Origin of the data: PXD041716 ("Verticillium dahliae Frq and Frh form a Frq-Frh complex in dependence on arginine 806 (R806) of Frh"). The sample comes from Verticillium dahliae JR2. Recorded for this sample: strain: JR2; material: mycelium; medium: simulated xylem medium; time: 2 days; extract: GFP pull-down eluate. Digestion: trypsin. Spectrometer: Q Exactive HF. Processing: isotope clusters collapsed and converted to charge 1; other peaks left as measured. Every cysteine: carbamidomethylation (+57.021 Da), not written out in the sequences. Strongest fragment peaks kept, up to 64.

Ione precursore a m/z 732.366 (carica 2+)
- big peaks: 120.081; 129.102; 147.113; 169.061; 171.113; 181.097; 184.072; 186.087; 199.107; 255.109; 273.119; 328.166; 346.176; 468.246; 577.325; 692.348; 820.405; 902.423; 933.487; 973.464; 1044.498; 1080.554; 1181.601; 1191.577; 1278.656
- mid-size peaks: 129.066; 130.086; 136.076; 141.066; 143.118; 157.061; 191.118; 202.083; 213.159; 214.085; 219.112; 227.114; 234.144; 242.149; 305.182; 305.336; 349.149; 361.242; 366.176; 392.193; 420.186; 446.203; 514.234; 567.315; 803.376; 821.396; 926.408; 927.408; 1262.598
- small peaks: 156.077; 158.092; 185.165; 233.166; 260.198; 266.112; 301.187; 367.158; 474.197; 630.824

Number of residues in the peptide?
13 amino acid residues.

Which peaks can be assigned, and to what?
- 147.113: y1
- 260.198: y2
- 361.242: y3
- 577.325: y5
- 692.348: y6
- 820.405: y7
- 933.487: y8
- 1080.554: y9
- 1181.601: y10
- 1278.656: y11
- 186.087: b2
- 129.102: y1-H2O
- 130.086: y1-NH3
- 803.376: y7-NH3
- 630.824: y11-H2O 2+
- 169.061: b2-NH3
- 266.112: b3-NH3
- 366.176: b4-H2O
- 367.158: b4-NH3
- 514.234: b5-NH3
- 158.092: a2
- 171.113: int PT-CO
- 181.097: int PT-H2O
- 199.107: int PT
- 242.149: int LQ
- 328.166: int PTF-H2O
- 346.176: int PTF
- 120.081: imm F

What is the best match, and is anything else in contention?
ANPTFLQDSETIK, 0.90

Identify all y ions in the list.
y1, y2, y3, y5, y6, y7, y8, y9, y10 and y11.